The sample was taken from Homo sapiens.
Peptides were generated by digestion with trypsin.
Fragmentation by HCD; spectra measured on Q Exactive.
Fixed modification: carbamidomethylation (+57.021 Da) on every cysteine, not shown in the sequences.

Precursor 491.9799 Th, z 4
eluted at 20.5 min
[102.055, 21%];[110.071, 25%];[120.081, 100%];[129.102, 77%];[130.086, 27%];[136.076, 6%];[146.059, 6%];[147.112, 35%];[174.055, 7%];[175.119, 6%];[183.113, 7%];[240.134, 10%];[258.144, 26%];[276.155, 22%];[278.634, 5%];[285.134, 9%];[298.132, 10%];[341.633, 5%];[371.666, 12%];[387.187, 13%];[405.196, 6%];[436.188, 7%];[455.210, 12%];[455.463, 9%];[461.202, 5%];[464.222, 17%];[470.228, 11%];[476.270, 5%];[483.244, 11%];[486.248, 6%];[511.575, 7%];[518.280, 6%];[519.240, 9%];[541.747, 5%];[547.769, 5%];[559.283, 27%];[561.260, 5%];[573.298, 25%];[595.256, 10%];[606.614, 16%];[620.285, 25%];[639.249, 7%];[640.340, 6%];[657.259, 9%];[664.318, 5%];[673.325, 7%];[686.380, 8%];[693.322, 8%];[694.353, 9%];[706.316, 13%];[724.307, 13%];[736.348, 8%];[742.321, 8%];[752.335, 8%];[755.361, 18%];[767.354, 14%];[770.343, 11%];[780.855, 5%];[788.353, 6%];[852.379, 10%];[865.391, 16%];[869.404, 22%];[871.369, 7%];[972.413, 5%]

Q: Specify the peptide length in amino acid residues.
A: Peptide length = 15 residues.

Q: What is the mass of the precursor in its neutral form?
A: First m/z − 1.00728, then × 4: 1963.890 Da.

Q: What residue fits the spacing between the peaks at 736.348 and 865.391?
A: The gap is 129.043, which matches glutamate (E), residue mass 129.043.

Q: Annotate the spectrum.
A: 147.112 is y1 +K; 276.155 is y2 +E; 405.196 is y3 +E; 518.280 is y4 +I; 736.348 is y5 +W(diox); 865.391 is y6 +E; 547.769 is y8^2 +TK; 606.614 is y14^3; 455.210 is y14^4; 285.134 is b2 +FH; 278.634 is b4^2 +RD; 742.321 is b6 +AD; 371.666 is b6^2; 871.369 is b7 +E; 436.188 is b7^2; 972.413 is b8 +T; 724.307 is b11^2 +KEW(diox); 780.855 is b12^2 +I; 129.102 is y1-18; 130.086 is y1-17; 258.144 is y2-18; 387.187 is y3-18; 541.747 is b9-18^2; 461.202 is EW(diox)I internal; 102.055 is imm(E); 110.071 is imm(H); 120.081 is imm(F); 455.463 is y14^4 isotope

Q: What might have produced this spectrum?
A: FHRDADETKEW(diox)IEEK (prob. 0.90)